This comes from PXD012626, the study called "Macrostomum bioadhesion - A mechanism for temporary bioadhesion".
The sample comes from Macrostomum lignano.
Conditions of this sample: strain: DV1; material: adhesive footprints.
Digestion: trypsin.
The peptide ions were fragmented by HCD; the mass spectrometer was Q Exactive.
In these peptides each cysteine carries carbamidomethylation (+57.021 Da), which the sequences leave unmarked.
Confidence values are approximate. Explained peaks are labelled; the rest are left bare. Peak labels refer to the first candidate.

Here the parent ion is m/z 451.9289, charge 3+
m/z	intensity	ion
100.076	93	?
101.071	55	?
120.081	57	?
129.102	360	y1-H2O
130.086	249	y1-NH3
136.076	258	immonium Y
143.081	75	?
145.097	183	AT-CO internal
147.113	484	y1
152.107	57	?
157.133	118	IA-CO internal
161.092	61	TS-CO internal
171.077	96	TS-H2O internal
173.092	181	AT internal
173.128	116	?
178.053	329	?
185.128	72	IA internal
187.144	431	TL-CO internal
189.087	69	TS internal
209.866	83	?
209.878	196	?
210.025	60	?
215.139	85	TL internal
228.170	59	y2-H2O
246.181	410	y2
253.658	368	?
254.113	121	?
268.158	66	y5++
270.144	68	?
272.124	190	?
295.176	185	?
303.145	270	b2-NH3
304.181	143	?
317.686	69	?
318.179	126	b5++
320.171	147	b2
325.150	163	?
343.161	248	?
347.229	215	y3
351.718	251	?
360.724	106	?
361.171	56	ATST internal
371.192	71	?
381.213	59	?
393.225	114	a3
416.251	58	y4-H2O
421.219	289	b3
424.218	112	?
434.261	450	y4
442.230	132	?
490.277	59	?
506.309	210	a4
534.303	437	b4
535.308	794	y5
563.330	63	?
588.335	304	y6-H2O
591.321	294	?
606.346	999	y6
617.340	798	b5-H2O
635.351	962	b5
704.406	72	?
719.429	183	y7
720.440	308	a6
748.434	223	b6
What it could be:
* YRTLTIATSTVK, confident
Modifications: none | Elemental formula: C60H104N16O19 | Theoretical neutral mass: 1352.7664 Da | Intensity explained: 72% | Bond coverage: 10 of 11 | Neutral mass: 1352.765 Da | Order not shown by the fragments: Y1-R2